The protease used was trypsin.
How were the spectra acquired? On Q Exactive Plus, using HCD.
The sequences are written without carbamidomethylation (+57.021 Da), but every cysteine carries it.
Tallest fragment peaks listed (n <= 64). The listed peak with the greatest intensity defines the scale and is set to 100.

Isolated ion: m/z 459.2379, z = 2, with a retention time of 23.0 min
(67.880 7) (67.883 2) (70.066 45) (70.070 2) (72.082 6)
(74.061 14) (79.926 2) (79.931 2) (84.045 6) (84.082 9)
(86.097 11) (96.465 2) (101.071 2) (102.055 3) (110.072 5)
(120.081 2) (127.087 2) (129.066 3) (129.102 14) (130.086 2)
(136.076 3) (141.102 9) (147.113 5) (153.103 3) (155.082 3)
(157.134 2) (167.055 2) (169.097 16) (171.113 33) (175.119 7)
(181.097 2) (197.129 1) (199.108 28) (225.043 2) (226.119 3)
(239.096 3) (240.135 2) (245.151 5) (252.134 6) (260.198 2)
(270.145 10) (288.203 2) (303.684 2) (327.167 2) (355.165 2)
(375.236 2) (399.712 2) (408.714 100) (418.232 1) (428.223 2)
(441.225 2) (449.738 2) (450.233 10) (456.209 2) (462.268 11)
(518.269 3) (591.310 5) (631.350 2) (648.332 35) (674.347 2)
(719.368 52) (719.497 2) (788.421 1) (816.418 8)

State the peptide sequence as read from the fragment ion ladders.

The 2+ precursor at m/z 459.2379 corresponds to a neutral mass of 916.461 Da.

Starting from water plus a proton (19.018), the y series reads from the C-terminus:
y1 175.119: +156.101 = R
y2 288.203: +113.084 = L/I
y3 375.236: +87.033 = S
y4 462.268: +87.032 = S
y5 591.310: +129.042 = E
y6 648.332: +57.022 = G
y7 719.368: +71.036 = A
y8 816.418: +97.050 = P
Taking the last y ion from MH+ leaves 101.05 = T

b ions, from the N-terminus, starting at a proton (1.007):
b2 199.108: +198.101 = a gap consistent with P + T
b3 270.145: +71.037 = A
b4 327.167: +57.022 = G
b5 456.209: +129.042 = E

Answer: the peptide is TPAGESSLR, with calculated mass 916.461 Da. The mass differences alone cannot distinguish L from I.

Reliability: high
Fragment annotation: 70.066: imm P | 74.061: a1 | 84.045: imm E-18 | 86.097: imm L/I | 101.071: internal AG-28 | 102.055: imm E | 129.066: internal AG | 141.102: internal PA-28 | 169.097: internal PA | 171.113: a2 | 175.119: y1 | 181.097: b2-18 | 199.108: b2 | 226.119: internal PAG | 252.134: b3-18 | 270.145: b3 | 288.203: y2 | 327.167: b4 | 375.236: y3 | 399.712: y8-18^2+ | 408.714: y8^2+ | 450.233: precursor-18^2+ | 456.209: b5 | 462.268: y4 | 591.310: y5 | 648.332: y6 | 719.368: y7 | 816.418: y8